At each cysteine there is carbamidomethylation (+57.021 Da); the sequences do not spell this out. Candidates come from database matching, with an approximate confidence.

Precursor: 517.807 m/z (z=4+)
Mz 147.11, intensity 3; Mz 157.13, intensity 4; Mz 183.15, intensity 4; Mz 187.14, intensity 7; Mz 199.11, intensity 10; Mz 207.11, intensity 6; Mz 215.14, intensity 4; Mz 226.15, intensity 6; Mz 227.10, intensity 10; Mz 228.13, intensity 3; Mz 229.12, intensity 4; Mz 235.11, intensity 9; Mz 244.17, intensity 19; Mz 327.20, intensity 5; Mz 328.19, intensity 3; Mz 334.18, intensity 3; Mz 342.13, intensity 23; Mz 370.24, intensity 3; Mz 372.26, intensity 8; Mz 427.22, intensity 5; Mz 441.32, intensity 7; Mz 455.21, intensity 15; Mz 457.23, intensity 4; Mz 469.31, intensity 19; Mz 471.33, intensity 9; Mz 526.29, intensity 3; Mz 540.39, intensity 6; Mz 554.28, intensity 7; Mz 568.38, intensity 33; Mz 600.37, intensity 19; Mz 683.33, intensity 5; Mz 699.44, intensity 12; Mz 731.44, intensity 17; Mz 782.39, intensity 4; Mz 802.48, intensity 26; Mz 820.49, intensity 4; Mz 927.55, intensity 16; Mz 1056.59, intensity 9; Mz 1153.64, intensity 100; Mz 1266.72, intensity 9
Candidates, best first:
- KIGAVVYALPEDLVEVKPK - confident
Modifications: none | Elemental formula: C97H162N22O27 | Calculated mass: 2067.1980 Da | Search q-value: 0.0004 | Measured neutral mass: 2067.199 Da | Order not fixed by the main ion series: K1-A4, D12-L13
Assignments: 147.11: y1 +K; 244.17: y2 +P; 372.26: y3 +K; 471.33: y4 +V; 600.37: y5 +E; 699.44: y6 +V; 927.55: y8 +DL; 1056.59: y9 +E; 1153.64: y10 +P; 1266.72: y11 +L; 370.24: b4; 469.31: b5 +V; 568.38: b6 +V; 731.44: b7 +Y; 802.48: b8 +A; 226.15: b5-H2O++; 441.32: a5; 540.39: a6; 199.11: PE-CO internal; 207.11: YA-CO internal; 227.10: PE internal; 228.13: GAV internal; 229.12: DL internal; 235.11: YA internal; 327.20: GAVV internal; 328.19: DLV internal; 334.18: VYA internal; 342.13: PED internal; 455.21: LPED internal; 457.23: EDLV internal; 554.28: PEDLV internal; 683.33: PEDLVE internal

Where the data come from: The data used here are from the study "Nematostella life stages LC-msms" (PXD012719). The specimen is from Nematostella vectensis. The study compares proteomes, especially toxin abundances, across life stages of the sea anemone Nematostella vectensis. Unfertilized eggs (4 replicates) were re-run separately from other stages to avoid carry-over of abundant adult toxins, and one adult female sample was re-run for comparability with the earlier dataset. Protein digestion was performed with trypsin. Analysis was carried out on Q Exactive. Multiply charged fragments may be listed at their singly charged m/z, since the data were charge-deconvoluted.